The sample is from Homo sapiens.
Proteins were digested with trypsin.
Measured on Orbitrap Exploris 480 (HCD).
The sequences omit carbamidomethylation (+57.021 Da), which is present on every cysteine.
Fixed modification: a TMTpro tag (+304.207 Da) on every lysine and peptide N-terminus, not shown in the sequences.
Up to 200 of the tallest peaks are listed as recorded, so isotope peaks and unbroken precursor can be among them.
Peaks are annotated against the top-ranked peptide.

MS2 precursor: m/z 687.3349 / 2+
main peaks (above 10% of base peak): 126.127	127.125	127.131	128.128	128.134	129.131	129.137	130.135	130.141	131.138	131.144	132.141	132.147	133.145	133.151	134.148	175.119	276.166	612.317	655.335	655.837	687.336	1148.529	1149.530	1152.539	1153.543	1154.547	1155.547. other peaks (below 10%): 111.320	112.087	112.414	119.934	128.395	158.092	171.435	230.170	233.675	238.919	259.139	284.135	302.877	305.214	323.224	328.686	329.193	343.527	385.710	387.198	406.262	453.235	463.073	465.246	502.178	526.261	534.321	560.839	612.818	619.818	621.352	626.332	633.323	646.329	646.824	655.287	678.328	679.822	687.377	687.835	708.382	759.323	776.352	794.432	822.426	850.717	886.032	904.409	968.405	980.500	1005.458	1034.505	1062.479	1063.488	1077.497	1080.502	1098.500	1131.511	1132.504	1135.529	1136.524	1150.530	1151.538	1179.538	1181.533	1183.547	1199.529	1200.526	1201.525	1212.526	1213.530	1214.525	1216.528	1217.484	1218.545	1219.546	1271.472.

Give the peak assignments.
175.12 (y1) | 276.17 (y2) | 968.41 (y8) | 406.26 (b1) | 534.32 (b2) | 621.35 (b3) | 708.38 (b4) | 822.43 (b5) | 1098.50 (b7) | 158.09 (y1-NH3) | 259.14 (y2-NH3) | 387.20 (y3-H2O) | 776.35 (y7-CH4SO) | 904.41 (y8-CH4SO) | 1034.51 (b7-CH4SO) | 1080.50 (b7-H2O) | 1181.53 (b8-H2O) | 794.43 (a5) | 655.34 (precursor-CH4SO^2+) | 678.33 (precursor-H2O^2+) | 687.34 (precursor^2+) | 112.09 (immonium R-NH3) | 305.21 (cleaved tag) | 126.13 (tag reporter) | 127.13 (tag reporter) | 127.13 (tag reporter) | 128.13 (tag reporter) | 128.13 (tag reporter) | 129.13 (tag reporter) | 129.14 (tag reporter) | 130.14 (tag reporter) | 130.14 (tag reporter) | 131.14 (tag reporter) | 131.14 (tag reporter) | 132.14 (tag reporter) | 132.15 (tag reporter) | 133.15 (tag reporter) | 133.15 (tag reporter) | 134.15 (tag reporter) | 655.84 (precursor-CH4SO^2+ M+1) | 687.84 (precursor^2+ M+1)

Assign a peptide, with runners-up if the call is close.
TQSSNM[Oxidation]ETR (firm)

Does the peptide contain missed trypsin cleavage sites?
No, none.

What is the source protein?
Engulfment and cell motility protein 2 (ELMO2, Q96JJ3), residues 92 to 100.

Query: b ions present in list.
b1, b2, b3, b4, b5 and b7.